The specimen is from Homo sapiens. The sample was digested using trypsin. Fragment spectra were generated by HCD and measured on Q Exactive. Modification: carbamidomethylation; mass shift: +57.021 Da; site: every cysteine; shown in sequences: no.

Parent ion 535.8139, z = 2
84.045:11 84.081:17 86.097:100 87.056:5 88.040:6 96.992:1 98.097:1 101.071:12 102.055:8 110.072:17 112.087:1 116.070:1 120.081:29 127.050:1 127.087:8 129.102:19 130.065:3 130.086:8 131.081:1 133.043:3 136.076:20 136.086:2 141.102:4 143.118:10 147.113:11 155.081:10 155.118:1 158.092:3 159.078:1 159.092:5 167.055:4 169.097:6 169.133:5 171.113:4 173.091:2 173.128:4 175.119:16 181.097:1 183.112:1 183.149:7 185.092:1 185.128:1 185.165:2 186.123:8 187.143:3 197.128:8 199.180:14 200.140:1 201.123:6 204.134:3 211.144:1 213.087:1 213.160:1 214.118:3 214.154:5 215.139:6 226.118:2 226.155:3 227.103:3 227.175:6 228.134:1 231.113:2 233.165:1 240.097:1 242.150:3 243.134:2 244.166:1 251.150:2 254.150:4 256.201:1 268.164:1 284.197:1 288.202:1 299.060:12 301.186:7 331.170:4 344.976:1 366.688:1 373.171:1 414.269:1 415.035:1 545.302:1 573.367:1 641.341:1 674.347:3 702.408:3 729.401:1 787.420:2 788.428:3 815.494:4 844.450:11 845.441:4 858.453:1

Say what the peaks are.
86.097: imm(L/I)
175.119: y1
199.180: a2
101.071: imm(Q)
84.045: imm(E-H2O)
844.450: y7
102.055: imm(E)
227.175: b2
158.092: y1-NH3
674.347: y5
787.420: y6
284.197: b3
288.202: y2
256.201: a3
112.087: imm(R-NH3)
545.302: y4

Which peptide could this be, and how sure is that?
LLGLEEQLR
Confidence: 99%
Competing matches: none in contention

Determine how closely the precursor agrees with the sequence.
Referenced to the computed m/z of 535.8139, the error is +0.1 ppm.

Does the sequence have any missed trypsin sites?
Zero.

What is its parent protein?
Protein ITPRID2 (ITPRID2, P28290), residues 1026 to 1034.